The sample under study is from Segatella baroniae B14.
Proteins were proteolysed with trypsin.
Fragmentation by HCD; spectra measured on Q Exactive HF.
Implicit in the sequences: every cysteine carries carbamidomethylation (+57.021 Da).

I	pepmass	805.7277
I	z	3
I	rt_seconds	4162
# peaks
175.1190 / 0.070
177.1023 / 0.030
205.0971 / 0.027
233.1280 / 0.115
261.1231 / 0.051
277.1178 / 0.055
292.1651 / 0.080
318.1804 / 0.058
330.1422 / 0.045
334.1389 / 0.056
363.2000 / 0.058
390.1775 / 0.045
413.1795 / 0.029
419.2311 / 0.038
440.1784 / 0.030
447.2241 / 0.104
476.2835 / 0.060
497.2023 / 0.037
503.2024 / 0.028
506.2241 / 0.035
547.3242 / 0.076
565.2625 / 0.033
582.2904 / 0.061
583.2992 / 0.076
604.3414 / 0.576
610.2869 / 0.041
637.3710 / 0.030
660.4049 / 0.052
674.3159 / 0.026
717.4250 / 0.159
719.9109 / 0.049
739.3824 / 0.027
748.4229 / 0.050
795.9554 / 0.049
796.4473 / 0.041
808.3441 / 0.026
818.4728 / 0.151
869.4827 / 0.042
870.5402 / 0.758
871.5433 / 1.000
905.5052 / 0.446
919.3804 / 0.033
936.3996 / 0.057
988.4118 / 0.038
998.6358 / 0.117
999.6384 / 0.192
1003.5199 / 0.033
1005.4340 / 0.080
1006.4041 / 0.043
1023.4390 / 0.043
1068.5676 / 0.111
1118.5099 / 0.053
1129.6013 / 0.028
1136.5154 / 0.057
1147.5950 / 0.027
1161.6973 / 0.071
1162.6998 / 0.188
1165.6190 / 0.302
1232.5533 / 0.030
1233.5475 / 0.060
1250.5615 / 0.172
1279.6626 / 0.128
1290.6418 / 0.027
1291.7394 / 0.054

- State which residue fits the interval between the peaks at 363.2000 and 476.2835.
  They sit 113.0835 apart, and that matches leucine or isoleucine (L/I) (residue mass 113.0841).

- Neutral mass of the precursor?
  The value is 2414.161 Da, the product of (m/z − 1.00728) and 3.

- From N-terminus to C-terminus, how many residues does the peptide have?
  23 amino acid residues.

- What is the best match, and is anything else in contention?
  VGYGETSNQSINPYSTLGALSTR
Reliability: confident, 99%

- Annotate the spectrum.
  m/z 175.1190: y1
m/z 233.1280: internal-PY-CO
m/z 261.1231: internal-PY
m/z 292.1651: a3
m/z 330.1422: internal-SNQ
m/z 363.2000: y3
m/z 476.2835: y4
m/z 506.2241: b5
m/z 547.3242: y5
m/z 604.3414: y6
m/z 717.4250: y7
m/z 808.3441: b8
m/z 818.4728: y8
m/z 905.5052: y9
m/z 919.3804: b9-NH3
m/z 936.3996: b9
m/z 1005.4340: b10-H2O
m/z 1006.4041: b10-NH3
m/z 1023.4390: b10
m/z 1068.5676: y10
m/z 1118.5099: b11-H2O
m/z 1136.5154: b11
m/z 1165.6190: y11
m/z 1232.5533: b12-H2O
m/z 1233.5475: b12-NH3
m/z 1250.5615: b12
m/z 1279.6626: y12
Probable second peptide in the scan: LGFEYKPISTIALR/2 at m/z 804.46, with b3 318.1804, b4 447.2241, b5 610.2869, y6 660.4049, y8 870.5402, y9 998.6358, y10 1161.6973